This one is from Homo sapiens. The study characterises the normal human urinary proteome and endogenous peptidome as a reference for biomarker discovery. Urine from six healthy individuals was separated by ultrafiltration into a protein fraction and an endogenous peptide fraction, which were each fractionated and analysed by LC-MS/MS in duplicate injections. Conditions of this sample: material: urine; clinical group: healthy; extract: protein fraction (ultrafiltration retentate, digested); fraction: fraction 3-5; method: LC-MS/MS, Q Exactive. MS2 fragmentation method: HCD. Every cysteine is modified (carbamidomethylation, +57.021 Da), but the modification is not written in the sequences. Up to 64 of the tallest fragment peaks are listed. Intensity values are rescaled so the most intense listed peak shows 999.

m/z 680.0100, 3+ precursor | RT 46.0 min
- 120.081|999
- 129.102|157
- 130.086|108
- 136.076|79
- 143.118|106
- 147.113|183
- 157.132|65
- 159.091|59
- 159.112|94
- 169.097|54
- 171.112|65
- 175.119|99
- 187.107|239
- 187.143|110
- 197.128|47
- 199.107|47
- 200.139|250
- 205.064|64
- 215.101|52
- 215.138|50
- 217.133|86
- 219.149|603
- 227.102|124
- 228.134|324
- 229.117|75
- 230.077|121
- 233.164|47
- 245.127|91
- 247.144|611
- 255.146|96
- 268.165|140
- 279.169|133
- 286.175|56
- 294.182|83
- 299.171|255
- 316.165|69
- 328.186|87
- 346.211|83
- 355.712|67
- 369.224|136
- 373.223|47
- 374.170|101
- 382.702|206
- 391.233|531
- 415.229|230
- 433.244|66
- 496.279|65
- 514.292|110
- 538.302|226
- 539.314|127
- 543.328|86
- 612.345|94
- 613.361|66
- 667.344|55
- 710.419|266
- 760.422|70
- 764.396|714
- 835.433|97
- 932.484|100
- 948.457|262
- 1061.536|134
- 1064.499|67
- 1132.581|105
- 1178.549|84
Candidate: VFVSVLDVN[Deamidated]DNAPEFPFK
Est. probability: 80%
Could also be: VFVSVLDVNDNAPEFPFK at M+1, probability 15%; VFVSVLDVNDN[Deamidated]APEFPFK, probability 5%
Protein match: Cadherin-related family member 5 (CDHR5, Q9HBB8) | Organism: Homo sapiens | Observed mass: 2037.008 Da
Peak assignments, assuming the first: {"147.113": "y_1", "294.182": "y_2", "391.233": "y_3", "538.302": "y_4", "667.344": "y_5", "764.396": "y_6", "382.702": "y_6++", "835.433": "y_7", "1064.499": "y_9", "247.144": "b_2", "346.211": "b_3", "433.244": "b_4", "760.422": "b_7", "129.102": "y_1-H2O", "130.086": "y_1-NH3", "373.223": "y_3-H2O", "415.229": "b_4-H2O", "219.149": "a_2", "159.112": "int VS-CO", "169.097": "int AP", "187.107": "int VS", "199.107": "int PE-CO", "215.101": "int DV", "217.133": "int FP-CO", "227.102": "int PE", "229.117": "int LD", "230.077": "int DN", "245.127": "int FP", "268.165": "int VSV-H2O", "286.175": "int VSV", "328.186": "int VLD", "374.170": "int PEF", "120.081": "immonium F"}